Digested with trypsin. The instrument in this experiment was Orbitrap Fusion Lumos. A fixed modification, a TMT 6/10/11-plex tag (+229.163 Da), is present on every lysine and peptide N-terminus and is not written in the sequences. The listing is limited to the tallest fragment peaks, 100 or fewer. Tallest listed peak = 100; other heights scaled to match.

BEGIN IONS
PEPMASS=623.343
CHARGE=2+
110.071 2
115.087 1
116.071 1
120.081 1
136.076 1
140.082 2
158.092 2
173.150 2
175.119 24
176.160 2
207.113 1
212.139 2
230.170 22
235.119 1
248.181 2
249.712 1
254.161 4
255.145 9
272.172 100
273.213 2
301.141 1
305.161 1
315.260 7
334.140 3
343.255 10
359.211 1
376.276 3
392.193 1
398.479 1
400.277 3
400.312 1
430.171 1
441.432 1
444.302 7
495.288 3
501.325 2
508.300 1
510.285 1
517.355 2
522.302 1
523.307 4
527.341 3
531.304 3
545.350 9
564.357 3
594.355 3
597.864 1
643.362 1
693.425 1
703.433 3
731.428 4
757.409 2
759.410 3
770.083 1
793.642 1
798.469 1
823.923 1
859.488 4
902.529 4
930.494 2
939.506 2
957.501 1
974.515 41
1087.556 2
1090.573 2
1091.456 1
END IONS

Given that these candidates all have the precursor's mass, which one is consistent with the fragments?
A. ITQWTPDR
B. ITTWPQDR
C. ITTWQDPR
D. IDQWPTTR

ITTWQDPR, choice C.

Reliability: confident, 99%
Labelled peaks:
  272.172 y2
  974.515 b6
  175.119 y1
  230.170 tag ion
  343.255 b1
  545.350 b3
  255.145 y2-17
  315.260 a1
  444.302 b2
  731.428 b4
  859.488 b5
  254.161 y2-18
  527.341 b3-18
  703.433 a4
  158.092 y1-17
  517.355 a3
  430.171 internal WQD